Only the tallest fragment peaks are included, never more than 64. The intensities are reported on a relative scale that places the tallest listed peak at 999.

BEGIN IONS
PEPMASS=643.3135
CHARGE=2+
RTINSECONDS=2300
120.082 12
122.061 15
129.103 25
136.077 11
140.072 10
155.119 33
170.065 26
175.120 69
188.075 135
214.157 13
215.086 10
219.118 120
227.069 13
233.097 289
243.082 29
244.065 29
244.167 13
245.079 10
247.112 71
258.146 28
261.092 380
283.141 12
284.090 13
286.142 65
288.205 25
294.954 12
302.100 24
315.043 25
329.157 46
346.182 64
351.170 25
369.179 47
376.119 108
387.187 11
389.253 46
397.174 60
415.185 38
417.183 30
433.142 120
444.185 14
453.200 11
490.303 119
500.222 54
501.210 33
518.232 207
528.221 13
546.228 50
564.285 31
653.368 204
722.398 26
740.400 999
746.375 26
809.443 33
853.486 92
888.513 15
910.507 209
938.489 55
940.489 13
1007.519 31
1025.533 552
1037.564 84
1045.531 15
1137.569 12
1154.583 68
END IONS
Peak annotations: {"175.120": "y1 +R", "288.205": "y2 +L", "389.253": "y3 +T", "490.303": "y4 +T", "653.368": "y5 +Y", "740.400": "y6 +S", "853.486": "y7 +I", "910.507": "y8 +G", "1025.533": "y9 +D", "1154.583": "y10 +E", "261.092": "b2 +ME", "376.119": "b3 +D", "433.142": "b4 +G", "546.228": "b5 +I", "1007.519": "y9-H2O", "243.082": "b2-H2O", "528.221": "b5-H2O", "233.097": "a2", "518.232": "a5", "227.069": "internal ED-H2O", "245.079": "internal ED", "258.146": "internal GIS", "284.090": "internal EDG-H2O", "286.142": "internal DGI", "302.100": "internal EDG", "415.185": "internal EDGI", "453.200": "internal SYTT", "136.077": "imm Y"}
Suggested sequence: MEDGISYTTLR, confident
Modified residues: none
Formula: C54H88N14O20S
Error: +8.1 ppm
Share of listed intensity explained: 75%
Bond coverage: 10 of 10
From protein: B-cell receptor CD22 (CD22, P20273)
Protein positions: 756-766
Protein's organism: Homo sapiens

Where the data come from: Species sampled: Homo sapiens. The fragments were produced by HCD.